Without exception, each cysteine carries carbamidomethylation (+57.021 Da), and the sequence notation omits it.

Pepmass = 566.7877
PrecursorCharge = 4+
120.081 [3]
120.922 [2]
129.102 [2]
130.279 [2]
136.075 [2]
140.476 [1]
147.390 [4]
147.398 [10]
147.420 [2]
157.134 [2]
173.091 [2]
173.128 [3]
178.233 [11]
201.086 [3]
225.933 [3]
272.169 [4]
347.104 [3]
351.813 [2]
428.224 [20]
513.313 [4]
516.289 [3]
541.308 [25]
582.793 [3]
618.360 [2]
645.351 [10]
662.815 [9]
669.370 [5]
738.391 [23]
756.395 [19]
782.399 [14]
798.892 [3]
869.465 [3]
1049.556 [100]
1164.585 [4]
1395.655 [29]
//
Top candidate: RAEALQSLACDPGLHEMLPR
Match confidence: 99%
Could also be: nothing close
Modified residues: only the fixed ones | Precursor error: +0.7 ppm | Share of listed intensity explained: 83% | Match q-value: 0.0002 | Neutral mass: 2263.122 Da
Fragment matches: int AE-CO (173.091) | int AE (201.086) | y2 (272.169) | int ACD (347.104) | b4 (428.224) | a5 (513.313) | y4 (516.289) | b5 (541.308) | y10++ (582.793) | y5 (645.351) | y11++ (662.815) | b6 (669.370) | b7-H2O (738.391) | b7 (756.395) | y6 (782.399) | y9 (1049.556) | y10 (1164.585) | y12 (1395.655)

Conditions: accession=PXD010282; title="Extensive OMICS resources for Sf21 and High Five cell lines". Organisms in this study: Spodoptera frugiperda and Trichoplusia ni. Experimental condition: strain: High Five; material: cells; extract: tryptic peptides, high pH reversed-phase prefractionated; method: MaxQuant Andromeda peak list, HCD FTMS. Proteins were digested with trypsin. Note that fragments of known charge are reported as if singly charged.